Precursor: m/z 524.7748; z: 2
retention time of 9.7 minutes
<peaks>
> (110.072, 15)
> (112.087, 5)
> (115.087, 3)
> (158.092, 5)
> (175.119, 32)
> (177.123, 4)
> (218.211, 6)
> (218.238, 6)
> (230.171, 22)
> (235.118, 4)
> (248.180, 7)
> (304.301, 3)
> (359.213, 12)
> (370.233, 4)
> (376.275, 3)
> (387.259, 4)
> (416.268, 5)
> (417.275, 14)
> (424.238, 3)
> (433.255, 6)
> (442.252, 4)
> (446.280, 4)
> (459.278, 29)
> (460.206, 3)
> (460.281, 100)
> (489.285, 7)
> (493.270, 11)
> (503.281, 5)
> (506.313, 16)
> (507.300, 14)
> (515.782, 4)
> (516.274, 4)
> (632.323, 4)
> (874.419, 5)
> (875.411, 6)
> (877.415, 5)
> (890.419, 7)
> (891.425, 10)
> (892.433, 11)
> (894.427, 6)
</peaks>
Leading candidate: (tmt)-AAMENQR
Assignment confidence: strong, 90%
Competing matches: none close
Modified residues: a TMT 6/10/11-plex tag on the N-terminus
Calculated monoisotopic mass: 1047.5334 Da
Observed mass: 1047.535 Da
Order not shown by the fragments: A1-M3, N5-Q6
Ions assigned: 112.087 imm R-17, 158.092 y1-17, 175.119 y1, 230.171 whole tag, 503.281 b3, 632.323 b4, 874.419 b6

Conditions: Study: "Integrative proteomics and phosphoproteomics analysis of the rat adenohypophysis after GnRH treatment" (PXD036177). The sample was sourced from Rattus norvegicus. Recorded for this sample: material: adenohypophysis; multiplexed conditions: negative control and GnRH (gonadorelin) treated. The protein sample was treated with trypsin for digestion. Instrument: Q Exactive HF; fragmentation: HCD.